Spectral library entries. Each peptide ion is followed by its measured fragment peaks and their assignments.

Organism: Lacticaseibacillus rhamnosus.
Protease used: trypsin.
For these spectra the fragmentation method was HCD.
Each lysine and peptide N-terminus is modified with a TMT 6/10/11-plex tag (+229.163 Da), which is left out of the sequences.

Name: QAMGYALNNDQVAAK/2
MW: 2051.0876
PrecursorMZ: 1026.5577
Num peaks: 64
114.062 183
114.118 358
114.173 137
122.829 112
122.839 147
151.646 104
176.160 230
190.342 106
191.901 112
191.924 177
228.887 331
230.170 999 intact tag
250.671 205
250.700 145
330.233 174 a(1)+
358.229 812 b(1)+
376.276 634 y(1)+
429.266 605 b(2)+
447.313 628 y(2)+
487.281 215
491.241 108
491.294 135
491.341 145
518.350 747 y(3)+
560.306 638 b(3)+
617.328 499 b(4)+
617.418 241 y(4)+
745.476 636 y(5)+
752.396 217 a(5)+
761.359 253
767.690 370
780.388 509 b(5)+
851.430 337 b(6)+
861.501 103
964.512 402 b(7)+
974.547 173 y(7)+
1017.542 139 parent-H2O++
1018.040 516 parent-NH3++
1018.540 910 parent-NH3++ iso1
1078.554 209 b(8)+
1088.589 232 y(8)+
1201.673 196 y(9)+
1272.708 302 y(10)+
1307.633 308 b(10)+
1308.622 314
1325.326 180
1353.410 105
1353.601 144
1435.764 106 y(11)+
1436.679 161
1492.798 161 y(12)+
1493.795 251 y(12)+ iso1
1534.744 134 b(12)+
1535.758 207 b(12)+ iso1
1605.778 104 b(13)+
1606.785 186 b(13)+ iso1
1624.835 117
1677.831 195
1694.853 117
1695.874 181
1877.936 168
1893.969 206
1894.972 818
2032.465 140
Conf.: 99%

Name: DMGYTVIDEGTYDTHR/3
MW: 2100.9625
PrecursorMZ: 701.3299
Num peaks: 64
110.071 107 immonium H
122.788 113
122.807 109
122.812 191
122.819 131
136.076 304 immonium Y
150.254 114
151.620 193
151.626 96
175.119 313 y(1)+
190.352 114
190.361 118
191.882 115
191.892 191
191.903 187
202.322 96
207.496 91
228.884 349
228.899 169
229.118 137 internal ID
245.077 195 internal DE
250.118 125
250.631 175
250.647 219
376.277 98
376.688 125
390.183 241
399.190 176
413.225 373 y(3)+
477.103 133
487.279 185
491.276 321
528.252 188 y(4)+
533.260 363 b(3)+
573.454 109
653.440 116
668.328 138 a(4)+
691.316 268 y(5)+
696.321 564 b(4)+
749.480 175
753.346 104
767.516 187
767.606 526
779.356 572 b(5)-H2O+
792.367 160 y(6)+
797.372 999 b(5)+
849.387 619 y(7)+
878.426 220 b(6)-H2O+
896.439 764 b(6)+
948.566 134
978.429 310 y(8)+
1009.511 126
1049.162 107
1076.448 110
1093.452 883 y(9)+
1161.061 111
1206.540 291 y(10)+
1265.778 111
1325.220 208
1353.618 232
1668.964 109
1828.802 114
2032.290 126
2130.354 99
Conf.: 99%

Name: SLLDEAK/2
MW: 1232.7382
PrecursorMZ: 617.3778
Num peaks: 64
119.514 22
119.626 50
119.737 18
122.818 16
122.832 23
159.134 13
175.156 39
176.160 63
188.159 50
190.333 16
191.895 14
191.923 30
191.945 18
228.892 30
229.167 18
230.170 416 intact tag
230.185 21
248.602 13
248.618 16
250.639 14
250.680 23
289.207 48 a(1)+
317.202 196 b(1)+
367.270 18
376.276 156 y(1)+
402.292 56 a(2)+
412.275 17 b(2)-H2O+
430.286 195 b(2)+
447.313 193 y(2)+
487.261 19
491.217 14
491.331 30
515.375 23 a(3)+
537.868 20
543.371 118 b(3)+
558.343 35 y(3)-H2O+
560.396 24
576.355 363 y(3)+
595.381 33
602.870 13
608.371 156 parent-H2O++
658.397 337 b(4)+
691.382 192 y(4)+
759.446 24 a(5)+
761.366 30
767.640 19
767.733 35
787.439 152 b(5)+
804.465 136 y(5)+
858.478 91 b(6)+
876.486 52
917.554 99 y(6)+
919.497 15
986.570 13
1004.582 148
1032.636 16
1040.580 18
1046.597 13
1049.150 16
1057.607 18
1058.605 98
1074.625 14
1075.620 482
1076.620 999
Conf.: 99%

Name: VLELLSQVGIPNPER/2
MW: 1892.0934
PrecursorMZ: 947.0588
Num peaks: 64
122.807 77
151.611 72
151.619 55
175.119 398 y(1)+
176.160 85
190.318 75
191.877 61
191.889 88
193.000 51
212.103 69 internal PN
228.878 67
228.895 140
230.170 717 intact tag
243.134 53 internal LE
250.624 75
301.244 507 a(1)+
329.239 999 b(1)+
341.181 52
384.188 277 y(3)-NH3+
401.214 257 y(3)+
414.329 73 a(2)+
442.323 362 b(2)+
487.227 77
491.119 61
491.234 127
498.230 93 y(4)-NH3+
543.373 93 a(3)+
571.365 682 b(3)+
595.283 177 y(5)-NH3+
612.311 596 y(5)+
656.454 61 a(4)+
684.450 540 b(4)+
725.394 58 y(6)+
761.261 112
767.494 132
767.603 80
769.539 63 a(5)+
782.416 301 y(7)+
797.534 377 b(5)+
881.483 186 y(8)+
884.566 141 b(6)+
938.547 279 parent-NH3++
994.622 97 b(7)-H2O+
1009.543 160 y(9)+
1012.629 160 b(7)+
1096.576 433 y(10)+
1111.693 206 b(8)+
1168.716 404 b(9)+
1209.659 411 y(11)+
1254.808 58
1281.797 322 b(10)+
1322.742 360 y(12)+
1325.480 63
1353.384 68
1451.783 267 y(13)+
1493.890 54
1564.872 438 y(14)+
1565.875 564 y(14)+ iso1
1663.937 119
1664.942 138
1717.978 53
1718.957 110
1734.975 262
1735.975 731
Conf.: 99%